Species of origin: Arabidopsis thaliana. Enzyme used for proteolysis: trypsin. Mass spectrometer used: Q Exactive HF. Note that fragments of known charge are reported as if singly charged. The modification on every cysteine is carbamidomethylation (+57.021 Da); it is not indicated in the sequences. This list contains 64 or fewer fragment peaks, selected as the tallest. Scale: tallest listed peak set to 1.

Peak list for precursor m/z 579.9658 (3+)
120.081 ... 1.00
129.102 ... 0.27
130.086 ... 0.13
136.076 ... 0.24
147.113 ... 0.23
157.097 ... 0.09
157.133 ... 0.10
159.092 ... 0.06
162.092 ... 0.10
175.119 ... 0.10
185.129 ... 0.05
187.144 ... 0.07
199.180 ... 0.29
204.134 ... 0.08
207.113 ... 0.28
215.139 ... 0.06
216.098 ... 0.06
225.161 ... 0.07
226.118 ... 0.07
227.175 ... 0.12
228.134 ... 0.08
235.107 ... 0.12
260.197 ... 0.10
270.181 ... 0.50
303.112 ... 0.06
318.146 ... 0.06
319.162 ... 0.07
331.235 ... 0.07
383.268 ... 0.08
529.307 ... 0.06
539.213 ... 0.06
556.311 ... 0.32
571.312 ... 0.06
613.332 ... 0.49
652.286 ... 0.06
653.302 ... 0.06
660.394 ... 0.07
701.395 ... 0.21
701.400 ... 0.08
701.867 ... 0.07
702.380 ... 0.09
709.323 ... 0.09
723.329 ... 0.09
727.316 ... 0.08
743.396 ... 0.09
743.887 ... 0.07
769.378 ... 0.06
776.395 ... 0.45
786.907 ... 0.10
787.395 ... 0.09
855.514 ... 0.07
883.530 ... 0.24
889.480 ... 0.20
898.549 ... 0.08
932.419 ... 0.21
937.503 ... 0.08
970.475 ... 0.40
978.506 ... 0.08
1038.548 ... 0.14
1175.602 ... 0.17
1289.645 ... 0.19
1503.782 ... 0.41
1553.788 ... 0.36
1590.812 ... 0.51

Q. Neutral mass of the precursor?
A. 1736.876 Da = 3 × (m/z − 1.00728).

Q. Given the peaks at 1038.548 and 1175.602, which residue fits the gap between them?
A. A difference of 137.054 is observed; it matches histidine (H), residue mass 137.059.

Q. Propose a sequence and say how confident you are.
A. FSTLNHTNYSELALK - 99%

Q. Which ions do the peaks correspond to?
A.
- imm(F), 120.081
- y14, 1590.812
- y13, 1503.782
- a2, 207.113
- y1-H2O, 129.102
- imm(Y), 136.076
- y1, 147.113
- y11, 1289.645
- y10, 1175.602
- y9, 1038.548
- y1-NH3, 130.086
- b2, 235.107
- y14-H2O++, 786.907
- LA-CO internal, 157.133
- y2, 260.197
- y13-H2O++, 743.396
- b14-H2O++, 787.395
- LN internal, 228.134
- y8, 937.503
- TL-CO internal, 187.144
- y6, 660.394
- y13-NH3++, 743.887
- y3, 331.235
- y12++, 701.867
- TL internal, 215.139
- TN internal, 216.098
- b3-H2O, 318.146
- LA internal, 185.129

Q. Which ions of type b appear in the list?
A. b2.

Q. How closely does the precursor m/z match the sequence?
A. That is an error of +1.3 ppm, since the calculated m/z is 579.9651.

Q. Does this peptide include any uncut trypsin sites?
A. None.